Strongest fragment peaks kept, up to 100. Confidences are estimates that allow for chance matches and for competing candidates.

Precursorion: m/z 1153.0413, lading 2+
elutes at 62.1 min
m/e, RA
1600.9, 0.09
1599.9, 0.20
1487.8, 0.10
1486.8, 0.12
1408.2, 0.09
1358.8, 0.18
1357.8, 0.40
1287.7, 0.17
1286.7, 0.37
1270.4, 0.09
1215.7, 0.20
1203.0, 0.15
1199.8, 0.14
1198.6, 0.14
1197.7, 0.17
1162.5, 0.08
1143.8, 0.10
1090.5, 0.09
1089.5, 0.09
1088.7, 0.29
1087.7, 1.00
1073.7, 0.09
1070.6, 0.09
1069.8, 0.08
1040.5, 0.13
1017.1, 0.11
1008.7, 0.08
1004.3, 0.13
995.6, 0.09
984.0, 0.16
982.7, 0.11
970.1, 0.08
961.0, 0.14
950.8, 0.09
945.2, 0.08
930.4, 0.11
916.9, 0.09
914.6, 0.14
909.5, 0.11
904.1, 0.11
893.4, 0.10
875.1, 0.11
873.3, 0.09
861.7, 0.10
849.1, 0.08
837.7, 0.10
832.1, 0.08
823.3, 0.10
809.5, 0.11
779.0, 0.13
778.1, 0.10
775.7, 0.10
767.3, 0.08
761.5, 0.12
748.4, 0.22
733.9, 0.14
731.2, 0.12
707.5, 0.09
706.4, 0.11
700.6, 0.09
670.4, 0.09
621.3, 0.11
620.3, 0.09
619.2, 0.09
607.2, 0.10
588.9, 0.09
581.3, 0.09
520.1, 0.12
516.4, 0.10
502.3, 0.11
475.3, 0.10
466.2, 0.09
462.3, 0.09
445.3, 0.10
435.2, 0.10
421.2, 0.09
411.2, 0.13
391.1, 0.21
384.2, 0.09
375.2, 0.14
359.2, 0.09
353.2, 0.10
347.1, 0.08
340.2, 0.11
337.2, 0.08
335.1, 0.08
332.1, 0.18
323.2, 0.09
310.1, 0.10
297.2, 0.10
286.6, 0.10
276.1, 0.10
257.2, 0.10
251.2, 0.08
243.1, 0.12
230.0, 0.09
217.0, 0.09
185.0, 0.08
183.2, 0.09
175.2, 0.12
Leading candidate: SEDC(cam)DVLEAAQPLEQGFLQR
Confidence: 0.99
Could also be: -
Formula: C97H153N27O36S
Mass error: -0.5 ppm
Intensity explained: 35%
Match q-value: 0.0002
From protein: Pre-mRNA-processing factor 40 homolog B (Prpf40b, Q80W14)
Position in protein: 223-242
Species: Mus musculus
Fragment annotation: 1087.7 y9; 1357.8 y12; 1286.7 y11; 1088.7 y9 iso1; 748.4 y6; 1215.7 y10; 1599.9 y14; 332.1 b3; 1358.8 y12 iso1; 1287.7 y11 iso1; 1197.7 y10-H2O; 1198.6 y10-H2O iso1; 175.2 y1; 1486.8 y13; 930.4 b8-H2O; 1487.8 y13 iso1; 607.2 b5; 1090.5 b10; 1600.9 y14 iso1; 217.0 b2; 620.3 y5

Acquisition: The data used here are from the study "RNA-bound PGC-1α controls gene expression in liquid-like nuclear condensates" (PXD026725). Material from Mus musculus was analysed. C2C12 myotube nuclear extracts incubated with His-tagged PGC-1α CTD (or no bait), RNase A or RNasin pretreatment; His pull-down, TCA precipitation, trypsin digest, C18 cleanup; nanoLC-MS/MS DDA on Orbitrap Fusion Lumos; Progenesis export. Digestion enzyme: trypsin. Fragment m/z values are accurate only to about 0.5.